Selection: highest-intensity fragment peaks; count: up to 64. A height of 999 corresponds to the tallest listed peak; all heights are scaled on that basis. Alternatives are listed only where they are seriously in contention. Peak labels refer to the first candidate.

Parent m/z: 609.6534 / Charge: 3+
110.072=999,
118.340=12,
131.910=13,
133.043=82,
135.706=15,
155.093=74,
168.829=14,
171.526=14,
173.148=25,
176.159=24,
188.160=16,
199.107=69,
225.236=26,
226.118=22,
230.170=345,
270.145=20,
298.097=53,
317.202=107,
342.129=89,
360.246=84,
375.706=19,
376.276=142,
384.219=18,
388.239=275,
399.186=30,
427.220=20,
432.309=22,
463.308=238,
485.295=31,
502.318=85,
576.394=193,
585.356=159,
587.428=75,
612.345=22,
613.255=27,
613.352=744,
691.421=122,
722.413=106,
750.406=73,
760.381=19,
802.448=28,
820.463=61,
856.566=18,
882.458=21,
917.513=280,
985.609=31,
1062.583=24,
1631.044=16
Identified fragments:
immonium H	110.072
immonium C(cam)	133.043
int. PQ	226.118
whole tag	230.170
int. HC[Carbamidomethyl]	298.097
b1	317.202
int. PED	342.129
a2	360.246
b5++	375.706
y1	376.276
b2	388.239
y2	463.308
b3	485.295
y3	576.394
a4	585.356
b4	613.352
y4	691.421
a5	722.413
b5	750.406
y5-H2O	802.448
y5	820.463
y6	917.513
Match: [TMT6plex]-SAPQHC[Carbamidomethyl]PEDISK[TMT6plex]
Conf.: 0.99
Molecular formula: C72[13C]8H129N19[15N]2O25S; Monoisotopic mass: 1825.9398 Da; Explained intensity: 85%; Bonds covered: 11 of 11; Protein's organism: Homo sapiens; Order taken from the database: none

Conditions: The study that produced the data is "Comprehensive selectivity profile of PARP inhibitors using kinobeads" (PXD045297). The sample comes from Homo sapiens. Sample details: material: lysate mix of HEK293, K-562, HepG2 cells and placenta; method: kinobeads pull-down, TMT labelled. For digestion, trypsin was used.